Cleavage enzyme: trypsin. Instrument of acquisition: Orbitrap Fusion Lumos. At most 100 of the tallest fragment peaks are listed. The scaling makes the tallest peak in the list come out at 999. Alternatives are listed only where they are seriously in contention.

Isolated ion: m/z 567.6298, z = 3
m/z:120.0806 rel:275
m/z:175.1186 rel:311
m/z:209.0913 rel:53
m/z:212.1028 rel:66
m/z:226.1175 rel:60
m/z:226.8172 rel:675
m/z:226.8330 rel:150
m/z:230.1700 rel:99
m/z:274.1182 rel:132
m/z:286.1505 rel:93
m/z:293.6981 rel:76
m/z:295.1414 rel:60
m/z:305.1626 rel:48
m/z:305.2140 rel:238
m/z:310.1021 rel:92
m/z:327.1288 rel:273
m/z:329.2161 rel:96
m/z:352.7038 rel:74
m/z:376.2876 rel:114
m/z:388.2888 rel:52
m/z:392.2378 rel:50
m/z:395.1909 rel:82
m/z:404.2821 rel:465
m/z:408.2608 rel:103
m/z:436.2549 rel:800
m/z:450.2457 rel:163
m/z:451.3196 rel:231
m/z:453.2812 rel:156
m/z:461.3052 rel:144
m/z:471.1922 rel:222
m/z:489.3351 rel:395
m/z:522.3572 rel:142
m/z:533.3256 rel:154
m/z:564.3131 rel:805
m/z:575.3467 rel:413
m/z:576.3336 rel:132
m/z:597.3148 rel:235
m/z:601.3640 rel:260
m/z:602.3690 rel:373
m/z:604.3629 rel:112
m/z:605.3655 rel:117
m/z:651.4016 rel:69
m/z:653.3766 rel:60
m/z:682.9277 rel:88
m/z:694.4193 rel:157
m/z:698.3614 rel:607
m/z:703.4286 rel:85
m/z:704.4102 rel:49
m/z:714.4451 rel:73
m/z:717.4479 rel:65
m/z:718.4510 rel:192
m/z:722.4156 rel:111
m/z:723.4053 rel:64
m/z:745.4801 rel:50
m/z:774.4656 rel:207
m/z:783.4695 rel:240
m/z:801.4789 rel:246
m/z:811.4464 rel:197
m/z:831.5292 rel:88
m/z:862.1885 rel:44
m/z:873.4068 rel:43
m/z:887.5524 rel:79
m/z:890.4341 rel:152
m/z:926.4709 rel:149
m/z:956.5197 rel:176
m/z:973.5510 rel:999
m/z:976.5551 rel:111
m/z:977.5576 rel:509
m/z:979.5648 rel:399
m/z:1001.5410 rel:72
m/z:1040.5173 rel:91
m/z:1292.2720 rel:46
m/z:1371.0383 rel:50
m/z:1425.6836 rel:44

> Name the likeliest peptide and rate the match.
1) (+304.21)-MQPNDITFFQR | firm

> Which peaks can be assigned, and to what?
F immonium	120.0806
y1	175.1186
y2-NH3	286.1505
whole tag	305.2140
PND internal	327.1288
a1	408.2608
b1	436.2549
y3	450.2457
b2	564.3131
y4	597.3148
y5	698.3614
y6	811.4464
b5-NH3	873.4068
b5	890.4341
y7	926.4709
y8	1040.5173